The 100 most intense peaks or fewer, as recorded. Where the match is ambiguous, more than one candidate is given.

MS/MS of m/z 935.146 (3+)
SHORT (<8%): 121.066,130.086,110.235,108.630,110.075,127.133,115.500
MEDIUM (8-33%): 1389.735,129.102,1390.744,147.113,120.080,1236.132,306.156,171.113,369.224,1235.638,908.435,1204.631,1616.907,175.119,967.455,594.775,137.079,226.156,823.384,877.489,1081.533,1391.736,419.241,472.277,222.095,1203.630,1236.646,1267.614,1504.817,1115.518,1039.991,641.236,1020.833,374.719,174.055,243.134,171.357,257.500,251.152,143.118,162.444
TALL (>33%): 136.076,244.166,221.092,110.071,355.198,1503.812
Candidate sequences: {"YGLGSSDTTPAHIISVFNNLELTEPK": "probable"}
Chemical formula: C125H195N31O42; Calculated monoisotopic mass: 2802.4076 Da; Protein match: Pyruvate:ferredoxin (Flavodoxin) oxidoreductase (nifJ, A0A3R8ITD5); Organism: Prevotella intermedia; Observed mass: 2802.416 Da; Residues the ladder does not order: Y1-G2, G4-A11, I14-V16, F17-E24
Identified fragments: [(110.071, "imm H"), (120.080, "imm F"), (129.102, "y1-H2O"), (130.086, "y1-NH3"), (136.076, "imm Y"), (137.079, "imm Y iso1"), (143.118, "internal GL-CO"), (147.113, "y1"), (171.113, "internal GL"), (221.092, "b2"), (222.095, "b2 iso1"), (226.156, "y2-H2O"), (243.134, "internal LE"), (244.166, "y2"), (251.152, "internal HI"), (306.156, "internal PAH"), (355.198, "y3-H2O"), (419.241, "internal PAHI"), (877.489, "y15++"), (1204.631, "y10"), (1235.638, "y23++"), (1236.132, "y23++ iso1"), (1503.812, "y13"), (1504.817, "y13 iso1"), (1616.907, "y14")]

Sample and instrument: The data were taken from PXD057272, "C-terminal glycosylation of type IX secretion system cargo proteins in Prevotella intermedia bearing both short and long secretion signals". Taxonomy: Prevotella intermedia ATCC 25611 = DSM 20706. Sample details: strain: ATCC 25611; medium: brain-heart infusion and tryptic soy broth with hemin, vitamin K and cysteine; time: 24 h growth. The sample was digested using trypsin. Recorded on Orbitrap Fusion Lumos.